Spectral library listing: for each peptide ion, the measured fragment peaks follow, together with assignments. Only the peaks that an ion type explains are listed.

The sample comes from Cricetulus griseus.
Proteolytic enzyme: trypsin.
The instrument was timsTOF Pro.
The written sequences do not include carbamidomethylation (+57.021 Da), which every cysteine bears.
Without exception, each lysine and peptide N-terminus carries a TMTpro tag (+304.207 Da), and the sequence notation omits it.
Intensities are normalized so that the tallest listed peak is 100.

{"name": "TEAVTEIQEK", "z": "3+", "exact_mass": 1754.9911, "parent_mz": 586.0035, "masses": [406.2610, 451.3200, 507.3140, 535.3040, 562.3500, 578.3430, 580.3570, 588.3230, 606.3390, 677.4140, 690.4090, 691.3910, 705.4060, 708.4210, 788.4470, 806.4580, 821.5030, 907.5050, 917.4910, 935.5010], "heights": [6, 27, 7, 44, 9, 21, 31, 4, 100, 10, 11, 12, 48, 27, 27, 32, 5, 9, 10, 16], "annotation": ["b1", "y1", "a2", "b2", "y2-H2O", "a3", "y2", "b3-H2O", "b3", "a4", "y3-H2O", "y3-NH3", "b4", "y3", "b5-H2O", "b5", "y4", "a6", "b6-H2O", "b6"]}
How sure: 99%

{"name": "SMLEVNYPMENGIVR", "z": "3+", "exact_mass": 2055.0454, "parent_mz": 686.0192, "masses": [136.0740, 392.2440, 523.2820, 558.3340, 636.3690, 765.4120, 800.4130, 818.4150, 864.4770, 898.4460, 915.4740, 978.5250, 1078.5291], "heights": [89, 6, 28, 17, 22, 64, 5, 43, 16, 5, 100, 13, 9], "annotation": ["immonium Y", "b1", "b2", "y5", "b3", "b4", "y7-H2O", "y7", "b5", "y8-NH3", "y8", "b6", "y9"]}
How sure: 99%

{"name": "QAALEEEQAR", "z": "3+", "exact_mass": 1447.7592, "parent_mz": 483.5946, "masses": [175.1220, 246.1520, 357.1900, 374.2160, 405.2840, 433.2720, 476.3170, 485.2380, 487.2830, 503.2570, 504.3080, 547.3540, 575.3470, 614.2900, 632.3020, 688.4300, 743.3280, 761.3430, 874.4300], "heights": [19, 4, 5, 8, 34, 100, 19, 5, 4, 16, 69, 23, 34, 9, 34, 4, 11, 29, 5], "annotation": ["y1", "y2", "y3-NH3", "y3", "a1", "b1", "a2", "y4-H2O", "b2-NH3", "y4", "b2", "a3", "b3", "y5-H2O", "y5", "b4", "y6-H2O", "y6", "y7"]}
How sure: 99%

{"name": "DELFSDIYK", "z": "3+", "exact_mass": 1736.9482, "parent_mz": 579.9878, "masses": [120.0820, 136.0770, 420.2400, 451.3190, 521.2890, 549.2830, 614.3850, 634.3760, 662.3670, 727.4680, 809.4340, 896.4600, 1011.4950], "heights": [100, 27, 13, 29, 13, 41, 39, 16, 43, 3, 4, 2, 14], "annotation": ["immonium F", "immonium Y", "b1", "y1", "a2", "b2", "y2", "a3", "b3", "y3", "b4", "b5", "b6"]}
How sure: 99%